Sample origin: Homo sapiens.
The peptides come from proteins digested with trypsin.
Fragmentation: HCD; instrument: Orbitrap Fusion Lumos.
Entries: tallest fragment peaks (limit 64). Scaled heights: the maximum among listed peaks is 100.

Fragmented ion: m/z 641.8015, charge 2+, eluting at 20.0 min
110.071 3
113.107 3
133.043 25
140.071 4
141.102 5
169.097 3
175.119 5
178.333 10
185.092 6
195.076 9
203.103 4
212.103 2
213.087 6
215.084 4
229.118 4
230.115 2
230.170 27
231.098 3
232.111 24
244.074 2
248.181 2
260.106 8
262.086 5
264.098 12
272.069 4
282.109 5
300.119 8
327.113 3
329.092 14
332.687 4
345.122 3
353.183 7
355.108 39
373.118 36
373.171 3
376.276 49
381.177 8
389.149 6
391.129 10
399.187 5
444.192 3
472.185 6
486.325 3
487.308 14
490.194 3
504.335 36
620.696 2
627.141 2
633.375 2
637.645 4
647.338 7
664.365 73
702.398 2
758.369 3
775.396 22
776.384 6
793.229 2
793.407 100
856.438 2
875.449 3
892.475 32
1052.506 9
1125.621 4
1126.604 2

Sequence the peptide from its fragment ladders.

The precursor ion at m/z 641.8015 carries charge 2+, so its neutral mass is 1281.588 Da.

y ladder, starting at 19.018 for water plus a proton, read from the C-terminus:
y1 376.276: +357.258 = K(+229.16)
y2 504.335: +128.059 = Q
y3 664.365: +160.030 = C(+57.02)
y4 793.407: +129.042 = E
y5 892.475: +99.068 = V
y6 1052.506: +160.031 = C(+57.02)
Going from the last y ion to the whole peptide (MH+): 230.09 = a gap consistent with E + T, or M + V

In the b series, reading runs from the N-terminus and begins at a proton (1.007):
b2 231.098: +230.091 = a gap consistent with E + T, or M + V
b3 391.129: +160.031 = C(+57.02)
b4 490.194: +99.065 = V

Combined: {230.091}C[Carbamidomethyl]VEC[Carbamidomethyl]QK[TMT6plex]. These steps give only the mass of each gap.

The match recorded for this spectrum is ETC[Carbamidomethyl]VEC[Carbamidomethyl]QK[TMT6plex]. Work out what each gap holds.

230.091 Da is ET, whose residues add up to 230.090.
Peptide mass: 1281.590 Da (calculated).

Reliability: 99%
Matched peaks: imm. C(cam) (133.04), a2 (203.10), b2-H2O (213.09), internal-VE (229.12), cleaved tag (230.17), b2 (231.10), internal-C[Carbamidomethyl]V-CO (232.11), internal-TC[Carbamidomethyl]-H2O (244.07), internal-C[Carbamidomethyl]V (260.11), internal-TC[Carbamidomethyl] (262.09), b3-H2O (373.12), y1 (376.28), internal-C[Carbamidomethyl]VE (389.15), b3 (391.13), b4-H2O (472.19), y2-H2O (486.33), y2-NH3 (487.31), b4 (490.19), y2 (504.34), y3-NH3 (647.34), y3 (664.37), y4-H2O (775.40), y4-NH3 (776.38), y4 (793.41), y5-NH3 (875.45), y5 (892.48), y6 (1052.51)